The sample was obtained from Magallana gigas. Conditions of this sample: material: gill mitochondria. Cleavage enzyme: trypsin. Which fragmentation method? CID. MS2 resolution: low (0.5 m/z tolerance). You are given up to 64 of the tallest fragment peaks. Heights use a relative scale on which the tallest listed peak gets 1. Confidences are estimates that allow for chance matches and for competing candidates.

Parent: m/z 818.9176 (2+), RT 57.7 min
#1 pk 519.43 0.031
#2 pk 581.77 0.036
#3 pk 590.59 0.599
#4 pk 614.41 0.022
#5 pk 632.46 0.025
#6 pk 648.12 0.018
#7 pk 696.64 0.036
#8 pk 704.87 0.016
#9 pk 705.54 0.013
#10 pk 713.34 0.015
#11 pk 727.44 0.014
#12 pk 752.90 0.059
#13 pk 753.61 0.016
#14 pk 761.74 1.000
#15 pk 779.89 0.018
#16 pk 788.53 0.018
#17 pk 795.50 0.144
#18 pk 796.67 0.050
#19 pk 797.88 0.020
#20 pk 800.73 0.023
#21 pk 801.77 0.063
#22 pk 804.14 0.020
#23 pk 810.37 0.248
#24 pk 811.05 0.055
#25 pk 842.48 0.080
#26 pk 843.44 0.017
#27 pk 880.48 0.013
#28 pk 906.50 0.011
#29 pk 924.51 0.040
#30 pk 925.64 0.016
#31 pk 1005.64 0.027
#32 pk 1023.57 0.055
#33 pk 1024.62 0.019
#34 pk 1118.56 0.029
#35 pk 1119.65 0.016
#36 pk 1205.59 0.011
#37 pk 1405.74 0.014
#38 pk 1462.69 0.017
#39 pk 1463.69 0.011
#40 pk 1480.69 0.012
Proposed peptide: DINDRVEYLSSLGR
Confidence in the match: near certain, 99%
Close rivals: none
PTMs: none | Formula: C69H113N21O25 | Calculated mass: 1635.8216 Da | Mass error: -0.6 ppm | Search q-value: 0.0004
Assigned peaks:
519.43 y5
590.59 y10²⁺
632.46 y6
761.74 y13²⁺
795.50 y7
796.67 y7 iso1
842.48 b7
843.44 b7 iso1
924.51 y8
925.64 y8 iso1
1023.57 y9
1024.62 y9 iso1
1118.56 b9
1119.65 b9 iso1
1405.74 b12